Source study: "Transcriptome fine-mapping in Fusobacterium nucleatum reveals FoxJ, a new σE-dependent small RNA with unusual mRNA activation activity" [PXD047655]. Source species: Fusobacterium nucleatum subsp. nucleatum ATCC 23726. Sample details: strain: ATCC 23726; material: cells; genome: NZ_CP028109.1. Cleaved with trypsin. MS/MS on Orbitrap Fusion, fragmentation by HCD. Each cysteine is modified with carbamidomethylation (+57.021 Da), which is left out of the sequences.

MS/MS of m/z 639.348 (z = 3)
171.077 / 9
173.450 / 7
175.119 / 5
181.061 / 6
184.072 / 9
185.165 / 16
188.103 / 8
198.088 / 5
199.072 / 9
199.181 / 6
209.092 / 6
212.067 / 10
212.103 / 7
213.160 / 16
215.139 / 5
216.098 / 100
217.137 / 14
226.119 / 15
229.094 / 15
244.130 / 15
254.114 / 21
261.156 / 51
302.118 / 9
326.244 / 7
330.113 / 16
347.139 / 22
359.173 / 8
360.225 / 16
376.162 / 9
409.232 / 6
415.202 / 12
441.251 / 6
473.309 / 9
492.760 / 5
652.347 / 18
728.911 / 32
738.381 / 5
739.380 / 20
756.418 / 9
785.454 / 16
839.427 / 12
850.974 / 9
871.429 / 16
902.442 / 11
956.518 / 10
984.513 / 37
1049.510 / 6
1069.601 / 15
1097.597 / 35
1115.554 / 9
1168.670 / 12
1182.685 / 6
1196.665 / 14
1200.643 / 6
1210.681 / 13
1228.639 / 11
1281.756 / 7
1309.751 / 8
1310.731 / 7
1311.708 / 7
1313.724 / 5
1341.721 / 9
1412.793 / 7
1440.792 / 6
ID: TNMITEAVRGEGAILVNK, 90%
Theoretical neutral mass: 1915.0197 Da; Bonds covered: 6 of 17; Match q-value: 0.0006; From protein: Urocanate reductase (HMPREF0397_1462, D5RE27); Location: 379-396; Protein's organism: Fusobacterium nucleatum; Neutral mass: 1915.022 Da
Fragment ions: 188.103 -> a2, 198.088 -> b2-H2O, 199.072 -> b2-NH3, 216.098 -> b2, 244.130 -> y2-NH3, 261.156 -> y2, 326.244 -> internal ILV, 330.113 -> b3-NH3, 347.139 -> b3, 359.173 -> internal NMI, 360.225 -> y3, 473.309 -> y4, 728.911 -> y14 2+, 785.454 -> y15 2+, 850.974 -> y16 2+